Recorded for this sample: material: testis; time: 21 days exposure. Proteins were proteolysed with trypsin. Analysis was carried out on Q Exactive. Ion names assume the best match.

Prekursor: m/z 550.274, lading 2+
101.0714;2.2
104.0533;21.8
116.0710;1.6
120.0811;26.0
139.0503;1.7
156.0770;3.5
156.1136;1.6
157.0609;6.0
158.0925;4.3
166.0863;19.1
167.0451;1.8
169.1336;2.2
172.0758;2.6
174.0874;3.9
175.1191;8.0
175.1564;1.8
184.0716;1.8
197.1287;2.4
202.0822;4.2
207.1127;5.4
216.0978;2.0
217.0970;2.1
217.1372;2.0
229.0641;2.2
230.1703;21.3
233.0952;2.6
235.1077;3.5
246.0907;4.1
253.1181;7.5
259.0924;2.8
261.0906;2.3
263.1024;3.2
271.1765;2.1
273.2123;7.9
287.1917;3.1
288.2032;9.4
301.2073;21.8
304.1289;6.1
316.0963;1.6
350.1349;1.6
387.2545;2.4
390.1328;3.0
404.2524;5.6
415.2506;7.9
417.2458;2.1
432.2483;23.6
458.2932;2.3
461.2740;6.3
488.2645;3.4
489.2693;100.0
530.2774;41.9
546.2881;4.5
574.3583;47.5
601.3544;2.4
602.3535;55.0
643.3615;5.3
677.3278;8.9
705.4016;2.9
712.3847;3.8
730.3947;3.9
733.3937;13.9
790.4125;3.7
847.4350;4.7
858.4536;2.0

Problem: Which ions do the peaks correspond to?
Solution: b3+ (489.2693), b4+ (602.3535), a4+ (574.3583), imm F (120.0811), b2+ (432.2483), imm M (104.0533), b1+ (301.2073), cleaved tag (230.1703), y1+ (166.0863), b5+ (733.3937), a1+ (273.2123), y2+ (253.1181), a3+ (461.2740), a2+ (404.2524), b6+ (847.4350), internal NS (202.0822), internal MN (246.0907), internal NS-CO (174.0874), y2-H2O+ (235.1077), a5+ (705.4016), internal NS-H2O (184.0716), y3-NH3+ (350.1349)

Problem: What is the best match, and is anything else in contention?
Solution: [TMT6plex]-AMGIMNSF
ID confidence: very strong
Alternative assignments: none found

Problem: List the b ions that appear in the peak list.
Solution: b1, b2, b3, b4, b5 and b6.

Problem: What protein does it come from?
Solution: Histone H2B 3 (hist2h2l, Q6PC60), residues 59 to 66; number of other genes with the same peptide: 16.

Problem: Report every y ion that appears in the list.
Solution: y1 and y2.